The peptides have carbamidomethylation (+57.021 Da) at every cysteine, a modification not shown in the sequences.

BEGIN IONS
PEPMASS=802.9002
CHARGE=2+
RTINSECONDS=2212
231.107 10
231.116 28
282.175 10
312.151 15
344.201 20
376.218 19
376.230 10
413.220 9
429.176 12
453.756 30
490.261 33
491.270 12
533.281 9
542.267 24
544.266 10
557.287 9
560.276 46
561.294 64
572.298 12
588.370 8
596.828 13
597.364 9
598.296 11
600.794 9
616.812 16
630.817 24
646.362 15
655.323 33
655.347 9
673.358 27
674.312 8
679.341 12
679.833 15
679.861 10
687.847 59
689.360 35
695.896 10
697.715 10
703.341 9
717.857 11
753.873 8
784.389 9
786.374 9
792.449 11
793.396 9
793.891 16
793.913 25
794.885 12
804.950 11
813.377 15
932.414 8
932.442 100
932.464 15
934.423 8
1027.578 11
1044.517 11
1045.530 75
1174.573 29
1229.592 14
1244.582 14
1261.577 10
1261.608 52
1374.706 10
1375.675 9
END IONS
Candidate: VMLSEIENQANQTK [almost certain, 99%]
Chemical formula: C66H113N19O25S
Theoretical neutral mass: 1603.7876 Da
Precursor error: -1.1 ppm
Explained intensity: 60%
Neutral mass: 1603.786 Da
Peak labels: b2 = 231.116 | b3 = 344.201 | y3 = 376.218 | b4-H2O = 413.220 | y4 = 490.261 | b5-H2O = 542.267 | y5-NH3 = 544.266 | b5 = 560.276 | y5 = 561.294 | b6-H2O = 655.347 | b6 = 673.358 | y12-NH3++ = 679.341 | y12++ = 687.847 | y6 = 689.360 | b7-H2O = 784.389 | y7-NH3 = 786.374 | prec-H2O++ = 793.891 | y8 = 932.442 | b9 = 1044.517 | y9 = 1045.530 | y10 = 1174.573 | b11 = 1229.592 | y11-NH3 = 1244.582 | y11 = 1261.608 | y12 = 1374.706

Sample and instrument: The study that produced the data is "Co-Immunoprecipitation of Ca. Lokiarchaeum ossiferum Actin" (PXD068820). Sample from Candidatus Lokiarchaeum ossiferum. Experimental condition: material: formaldehyde-crosslinked cell lysate; treatment: anti-Lokiactin antibody pull-down; extract: immunoprecipitation, on-bead digest. The protein sample was treated with trypsin for digestion. MS instrument: timsTOF HT.